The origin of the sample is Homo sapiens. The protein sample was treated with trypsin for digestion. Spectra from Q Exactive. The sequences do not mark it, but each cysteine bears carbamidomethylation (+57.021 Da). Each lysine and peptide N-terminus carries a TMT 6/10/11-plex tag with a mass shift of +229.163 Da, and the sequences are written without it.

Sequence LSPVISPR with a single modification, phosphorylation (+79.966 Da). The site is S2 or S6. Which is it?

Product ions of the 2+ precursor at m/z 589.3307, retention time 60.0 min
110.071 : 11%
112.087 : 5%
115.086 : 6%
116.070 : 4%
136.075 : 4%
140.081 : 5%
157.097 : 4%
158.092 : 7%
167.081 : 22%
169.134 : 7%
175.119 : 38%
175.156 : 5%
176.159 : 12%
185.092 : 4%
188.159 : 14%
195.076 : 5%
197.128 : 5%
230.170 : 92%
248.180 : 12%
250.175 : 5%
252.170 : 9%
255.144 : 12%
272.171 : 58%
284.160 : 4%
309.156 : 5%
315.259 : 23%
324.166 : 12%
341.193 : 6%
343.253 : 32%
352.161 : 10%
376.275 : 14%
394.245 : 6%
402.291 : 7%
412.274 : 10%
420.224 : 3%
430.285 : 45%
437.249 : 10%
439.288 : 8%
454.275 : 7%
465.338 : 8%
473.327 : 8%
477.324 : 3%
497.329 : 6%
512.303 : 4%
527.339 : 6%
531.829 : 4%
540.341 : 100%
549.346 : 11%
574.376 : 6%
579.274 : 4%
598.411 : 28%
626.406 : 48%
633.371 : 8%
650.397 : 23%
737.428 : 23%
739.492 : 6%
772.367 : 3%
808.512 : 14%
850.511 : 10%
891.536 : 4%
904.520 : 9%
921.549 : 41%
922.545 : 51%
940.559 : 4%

The site is S6, that is, LSPVIS(+79.97)PR. A modification at S6 accounts for b_2+ at 430.285, b_3+ at 527.339 and b_4+ at 626.406, whereas one at S2 does not.

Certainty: 99%
Peak annotations: 540.341 [precursor-H3PO4++]; 230.170 [intact tag]; 272.171 [y_2+]; 626.406 [b_4+]; 430.285 [b_2+]; 175.119 [y_1+]; 343.253 [b_1+]; 598.411 [a_4+]; 315.259 [a_1+]; 650.397 [y_6-H3PO4+]; 737.428 [y_7-H3PO4+]; 167.081 [int. SP-H2O]; 808.512 [b_6-H3PO4+]; 255.144 [y_2-NH3+]; 412.274 [b_2-H2O+]; 454.275 [y_4-H3PO4+]; 158.092 [y_1-NH3+]; 169.134 [int. PV-CO]; 402.291 [a_2+]; 527.339 [b_3+]; 341.193 [y_3-H3PO4+]; 739.492 [b_5+]; 112.087 [imm. R-NH3]; 197.128 [int. PV]; 284.160 [int. SPV]; 185.092 [int. SP]; 157.097 [int. SP-CO]